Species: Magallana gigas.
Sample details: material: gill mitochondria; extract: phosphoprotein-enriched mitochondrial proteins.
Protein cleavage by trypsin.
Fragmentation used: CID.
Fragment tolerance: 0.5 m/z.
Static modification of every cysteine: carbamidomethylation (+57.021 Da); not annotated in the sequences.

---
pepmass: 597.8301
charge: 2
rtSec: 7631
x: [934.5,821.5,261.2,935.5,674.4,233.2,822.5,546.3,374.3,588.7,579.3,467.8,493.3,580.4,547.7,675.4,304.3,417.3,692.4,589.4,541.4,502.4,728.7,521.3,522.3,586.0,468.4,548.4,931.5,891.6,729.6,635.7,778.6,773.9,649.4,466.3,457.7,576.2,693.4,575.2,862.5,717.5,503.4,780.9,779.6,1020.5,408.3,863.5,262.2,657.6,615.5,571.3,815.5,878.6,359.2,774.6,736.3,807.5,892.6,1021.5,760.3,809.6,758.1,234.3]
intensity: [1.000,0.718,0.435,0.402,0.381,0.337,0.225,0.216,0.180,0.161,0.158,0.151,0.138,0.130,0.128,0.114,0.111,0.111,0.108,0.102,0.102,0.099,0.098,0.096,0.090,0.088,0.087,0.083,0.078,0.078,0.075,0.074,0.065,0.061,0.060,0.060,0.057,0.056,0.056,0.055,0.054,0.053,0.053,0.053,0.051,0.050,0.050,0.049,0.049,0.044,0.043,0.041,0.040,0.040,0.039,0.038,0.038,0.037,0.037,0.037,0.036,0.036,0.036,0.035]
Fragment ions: 304.3 y2, 417.3 y3, 546.3 y4, 674.4 y5, 821.5 y6, 934.5 y7, 467.8 y7(2+), 541.4 y8(2+), 261.2 b2, 374.3 b3, 521.3 b4, 649.4 b5, 778.6 b6, 891.6 b7, 1020.5 b8, 233.2 a2, 588.7 p-H2O(2+), 675.4 y5 iso1, 822.5 y6 iso1, 892.6 b7 iso1, 935.5 y7 iso1, 1021.5 b8 iso1
Peptide: LFLFQELER [99%]
Modifications: none; Chemical formula: C57H87N13O15; Precursor error: +1.0 ppm; Share of listed intensity explained: 64%; Backbone bonds with an ion: 8 of 8; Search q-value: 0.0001; Measured neutral mass: 1193.646 Da